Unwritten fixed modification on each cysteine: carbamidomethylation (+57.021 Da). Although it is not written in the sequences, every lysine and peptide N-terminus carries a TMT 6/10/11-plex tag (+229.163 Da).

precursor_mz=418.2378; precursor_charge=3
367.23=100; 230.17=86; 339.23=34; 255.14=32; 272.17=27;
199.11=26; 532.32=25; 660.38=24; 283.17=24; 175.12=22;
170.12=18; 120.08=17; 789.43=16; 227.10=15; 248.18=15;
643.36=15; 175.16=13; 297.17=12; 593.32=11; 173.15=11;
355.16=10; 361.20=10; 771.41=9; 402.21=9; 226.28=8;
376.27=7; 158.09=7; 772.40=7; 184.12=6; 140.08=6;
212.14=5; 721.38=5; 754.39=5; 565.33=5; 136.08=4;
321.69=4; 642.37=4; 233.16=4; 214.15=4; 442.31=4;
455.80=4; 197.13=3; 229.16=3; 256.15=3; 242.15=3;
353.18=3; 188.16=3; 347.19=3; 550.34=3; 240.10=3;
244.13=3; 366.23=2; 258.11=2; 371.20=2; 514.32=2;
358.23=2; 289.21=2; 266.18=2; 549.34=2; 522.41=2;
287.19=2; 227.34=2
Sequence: HPEQIFPR
Probability: 99%
Also possible: n/a
Modified residues: only the fixed ones | Elemental formula: C55[13C]4H90N15[15N]O14 | Theoretical neutral mass: 1251.6927 Da | Matched intensity: 75% | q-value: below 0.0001 | Protein's organism: Homo sapiens | Neutral mass: 1251.692 Da
Labelled peaks: 175.12 y1; 272.17 y2; 532.32 y4; 660.38 y5; 789.43 y6; 367.23 b1; 184.12 b1^2; 593.32 b3; 297.17 b3^2; 721.38 b4; 361.20 b4^2; 158.09 y1-NH3; 255.14 y2-NH3; 402.21 y3-NH3; 643.36 y5-NH3; 771.41 y6-H2O; 772.40 y6-NH3; 339.23 a1; 565.33 a3; 199.11 internal-PE-CO; 214.15 internal-QI-CO; 227.10 internal-PE; 240.10 internal-EQ-H2O; 242.15 internal-QI; 258.11 internal-EQ; 355.16 internal-PEQ; 120.08 F immonium; 230.17 intact tag

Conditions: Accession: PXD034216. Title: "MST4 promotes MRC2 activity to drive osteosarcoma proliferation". Sample from Homo sapiens. Sample conditions: strain: SaOS-2; material: osteosarcoma cells; tmt mix: MST4 overexpression and empty vector control, three replicates each. Proteins were proteolysed with trypsin. The instrument was Orbitrap Fusion, and the fragmentation method was HCD.